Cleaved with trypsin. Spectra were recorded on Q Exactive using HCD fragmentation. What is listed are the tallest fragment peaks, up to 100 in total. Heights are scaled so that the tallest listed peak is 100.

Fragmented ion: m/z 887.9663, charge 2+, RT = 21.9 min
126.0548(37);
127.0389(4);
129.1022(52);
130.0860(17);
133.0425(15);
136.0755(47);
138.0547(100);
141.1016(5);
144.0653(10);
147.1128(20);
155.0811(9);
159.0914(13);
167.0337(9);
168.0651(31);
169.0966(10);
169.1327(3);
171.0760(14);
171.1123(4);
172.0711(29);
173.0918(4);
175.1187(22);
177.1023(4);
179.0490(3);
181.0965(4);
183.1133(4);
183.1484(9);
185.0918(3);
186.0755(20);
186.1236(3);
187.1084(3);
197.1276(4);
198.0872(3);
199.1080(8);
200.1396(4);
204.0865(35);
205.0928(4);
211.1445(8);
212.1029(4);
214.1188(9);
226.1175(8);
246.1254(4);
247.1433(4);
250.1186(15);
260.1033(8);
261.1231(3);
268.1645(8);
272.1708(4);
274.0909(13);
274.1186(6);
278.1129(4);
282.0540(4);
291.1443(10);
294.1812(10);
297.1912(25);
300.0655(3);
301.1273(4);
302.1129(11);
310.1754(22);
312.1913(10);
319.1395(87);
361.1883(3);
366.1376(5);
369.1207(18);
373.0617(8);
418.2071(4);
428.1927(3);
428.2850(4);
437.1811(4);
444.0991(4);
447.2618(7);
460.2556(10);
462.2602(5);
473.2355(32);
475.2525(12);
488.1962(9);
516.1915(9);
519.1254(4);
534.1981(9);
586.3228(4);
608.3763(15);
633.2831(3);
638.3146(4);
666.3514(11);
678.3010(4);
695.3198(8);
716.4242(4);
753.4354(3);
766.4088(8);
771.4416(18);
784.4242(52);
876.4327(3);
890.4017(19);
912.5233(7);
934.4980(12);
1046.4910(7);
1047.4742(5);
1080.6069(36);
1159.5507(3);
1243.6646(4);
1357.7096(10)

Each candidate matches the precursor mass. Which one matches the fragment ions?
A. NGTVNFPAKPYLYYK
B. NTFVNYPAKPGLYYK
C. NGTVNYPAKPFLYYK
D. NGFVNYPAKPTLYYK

Answer: D, NGFVNYPAKPTLYYK. Matched b and y ions stand at 5 for A, 4 for B, 5 for C and 13 for D.

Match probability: 0.99
Annotated peaks:
  129.1022 y(1)-H2O
  130.0860 y(1)-NH3
  136.0755 Imm-Y
  147.1128 y(1)
  172.0711 b(2)
  291.1443 a(3)
  294.1812 PTL-H2O internal
  297.1912 PAK internal
  301.1273 b(3)-H2O
  302.1129 b(3)-NH3
  310.1754 y(2)
  312.1913 PTL internal
  319.1395 b(3)
  361.1883 FVN internal
  418.2071 b(4)
  460.2556 YPAK internal
  473.2355 y(3)
  475.2525 PTLY internal
  586.3228 y(4)
  608.3763 PAKPTL internal
  638.3146 PTLYY internal
  695.3198 b(6)
  766.4088 y(6)-H2O
  784.4242 y(6)
  912.5233 y(7)
  1080.6069 y(9)
  1243.6646 y(10)
  1357.7096 y(11)